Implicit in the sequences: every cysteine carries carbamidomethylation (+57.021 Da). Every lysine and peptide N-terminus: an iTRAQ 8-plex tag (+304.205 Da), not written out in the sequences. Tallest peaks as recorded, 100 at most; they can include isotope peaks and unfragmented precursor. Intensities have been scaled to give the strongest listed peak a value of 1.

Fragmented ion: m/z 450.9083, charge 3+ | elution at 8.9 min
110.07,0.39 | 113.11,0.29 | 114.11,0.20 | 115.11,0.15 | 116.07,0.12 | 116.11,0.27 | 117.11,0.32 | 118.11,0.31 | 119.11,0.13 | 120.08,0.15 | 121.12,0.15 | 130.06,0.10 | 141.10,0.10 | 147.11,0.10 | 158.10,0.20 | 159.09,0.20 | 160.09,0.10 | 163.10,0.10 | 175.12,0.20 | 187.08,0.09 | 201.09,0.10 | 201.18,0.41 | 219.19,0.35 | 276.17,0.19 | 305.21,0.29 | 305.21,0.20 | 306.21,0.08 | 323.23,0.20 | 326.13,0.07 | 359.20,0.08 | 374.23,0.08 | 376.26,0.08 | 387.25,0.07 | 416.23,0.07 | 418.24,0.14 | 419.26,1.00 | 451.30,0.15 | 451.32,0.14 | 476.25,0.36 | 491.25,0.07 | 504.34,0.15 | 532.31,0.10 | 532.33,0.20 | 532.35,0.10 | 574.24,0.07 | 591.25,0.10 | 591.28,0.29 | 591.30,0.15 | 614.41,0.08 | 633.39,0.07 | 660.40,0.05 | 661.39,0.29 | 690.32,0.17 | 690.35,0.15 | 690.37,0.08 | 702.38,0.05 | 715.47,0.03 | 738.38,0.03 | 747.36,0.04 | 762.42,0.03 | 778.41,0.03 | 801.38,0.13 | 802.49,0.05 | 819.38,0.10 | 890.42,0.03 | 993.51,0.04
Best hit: NIEVDAETR [confident, 99%]
PTMs: only the fixed ones; Theoretical neutral mass: 1349.7094 Da; Error: -4.7 ppm; Precursor neutral mass: 1349.703 Da
Labelled peaks: 113.11 is reporter; 114.11 is reporter; 115.11 is reporter; 116.11 is reporter; 117.11 is reporter; 118.11 is reporter; 119.11 is reporter; 121.12 is reporter; 158.10 is y1-NH3; 175.12 is y1; 276.17 is y2; 305.21 is cleaved tag; 419.26 is b1; 476.25 is y4; 504.34 is a2; 532.33 is b2; 574.24 is y5-NH3; 591.28 is y5; 633.39 is a3; 661.39 is b3; 690.35 is y6; 801.38 is y7-H2O; 819.38 is y7

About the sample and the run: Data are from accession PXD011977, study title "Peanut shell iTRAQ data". Organism: Arachis hypogaea. The sample: run type: fraction series; material: shell; extract: high-pH reversed-phase peptide fraction; itraq channels: mixed treatment conditions. The enzyme used for digestion was trypsin. Acquisition was done on TripleTOF 5600.